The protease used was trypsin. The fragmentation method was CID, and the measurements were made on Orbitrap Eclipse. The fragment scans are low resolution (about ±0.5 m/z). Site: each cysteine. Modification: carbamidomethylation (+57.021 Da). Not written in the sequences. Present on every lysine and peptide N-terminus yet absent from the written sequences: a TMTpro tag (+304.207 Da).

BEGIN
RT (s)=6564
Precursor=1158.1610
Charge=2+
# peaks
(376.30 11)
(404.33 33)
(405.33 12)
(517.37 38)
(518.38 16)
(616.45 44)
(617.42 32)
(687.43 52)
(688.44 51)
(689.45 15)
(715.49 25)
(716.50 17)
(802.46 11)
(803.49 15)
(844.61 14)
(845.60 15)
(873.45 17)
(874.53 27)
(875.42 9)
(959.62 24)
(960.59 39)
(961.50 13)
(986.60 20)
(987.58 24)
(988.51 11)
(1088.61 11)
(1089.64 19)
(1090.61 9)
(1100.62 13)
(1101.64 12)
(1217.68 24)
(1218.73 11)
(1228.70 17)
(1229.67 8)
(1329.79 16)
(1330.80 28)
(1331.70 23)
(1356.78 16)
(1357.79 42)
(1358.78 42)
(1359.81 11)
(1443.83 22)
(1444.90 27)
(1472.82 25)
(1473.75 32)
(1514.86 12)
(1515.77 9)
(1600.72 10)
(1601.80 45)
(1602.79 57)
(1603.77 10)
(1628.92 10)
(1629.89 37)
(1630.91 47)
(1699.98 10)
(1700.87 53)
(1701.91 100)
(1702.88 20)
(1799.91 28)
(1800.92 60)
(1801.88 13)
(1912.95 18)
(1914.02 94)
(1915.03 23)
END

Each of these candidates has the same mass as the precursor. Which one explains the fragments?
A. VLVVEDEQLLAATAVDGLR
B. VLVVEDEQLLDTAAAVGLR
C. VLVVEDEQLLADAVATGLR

Candidate C, VLVVEDEQLLADAVATGLR. b and y ion matches: 14 for A, 14 for B and 16 for C.

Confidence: 99%
Peak identities:
687.43,y7
802.46,y8
873.45,y9
986.60,y10
1356.78,y13
1600.72,y15
404.33,b1
715.49,b4
844.61,b5
959.62,b6
1088.61,b7
1329.79,b9
1628.92,b12
376.30,a1
517.37,y5 or b2
616.45,y6 or b3
1699.98,b13 or y16
405.33,b1 M+1